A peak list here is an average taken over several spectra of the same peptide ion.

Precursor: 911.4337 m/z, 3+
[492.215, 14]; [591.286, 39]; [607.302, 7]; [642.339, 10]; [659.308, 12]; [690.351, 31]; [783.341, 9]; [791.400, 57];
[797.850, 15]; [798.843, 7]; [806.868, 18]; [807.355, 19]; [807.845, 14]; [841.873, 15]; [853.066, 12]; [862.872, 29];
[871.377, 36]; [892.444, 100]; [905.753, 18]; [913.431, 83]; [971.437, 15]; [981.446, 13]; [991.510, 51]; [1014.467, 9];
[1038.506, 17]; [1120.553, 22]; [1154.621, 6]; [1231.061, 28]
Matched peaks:
- y_4, 492.215
- y_5 +V, 591.286
- y_6 +V, 690.351
- y_7 +T, 791.400
- y_8 +T, 892.444
- y_9 +V, 991.510
- y_10 +E, 1120.553
- y_17^2+, 981.446
- y_22^2+, 1231.061
- b_15^2+, 806.868
- b_16^2+ +E, 871.377
- b_18^2+ +VT, 971.437
- b_15-H2O^2+, 797.850
- b_16-NH3^2+, 862.872
- parent-NH3^3+, 905.753
Best match: ASLGEEALC[Carbamidomethyl]HSLNETEVTTVVC[Carbamidomethyl]GQK, 0.90
Modifications: carbamidomethylation on C9 and carbamidomethylation on C22
Monoisotopic mass: 2731.2793 Da
Explained intensity: 69%
Stretches of unproven order: A1-L3, G4-L8, C9-T15, C22-K25

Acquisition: Sample source (organism): Zea mays. For these spectra the fragmentation method was CID.